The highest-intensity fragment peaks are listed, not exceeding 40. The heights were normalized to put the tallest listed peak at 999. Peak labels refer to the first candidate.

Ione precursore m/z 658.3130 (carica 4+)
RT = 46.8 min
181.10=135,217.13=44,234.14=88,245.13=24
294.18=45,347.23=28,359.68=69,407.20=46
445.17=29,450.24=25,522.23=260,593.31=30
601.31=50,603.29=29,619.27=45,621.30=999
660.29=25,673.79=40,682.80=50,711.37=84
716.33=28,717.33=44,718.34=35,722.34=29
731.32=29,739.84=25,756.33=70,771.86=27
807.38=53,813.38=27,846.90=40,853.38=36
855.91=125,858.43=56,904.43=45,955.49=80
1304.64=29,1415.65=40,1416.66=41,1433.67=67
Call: none found
Observed mass: 2629.223 Da

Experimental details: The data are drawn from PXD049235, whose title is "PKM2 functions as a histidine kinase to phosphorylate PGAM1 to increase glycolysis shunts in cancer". The biological material was derived from Homo sapiens. Experimental condition: strain: A549; material: cells; extract: PGAM1 immunoprecipitate, in-gel digest. Proteins were digested with trypsin. Spectra from Q Exactive HF, fragmentation method HCD.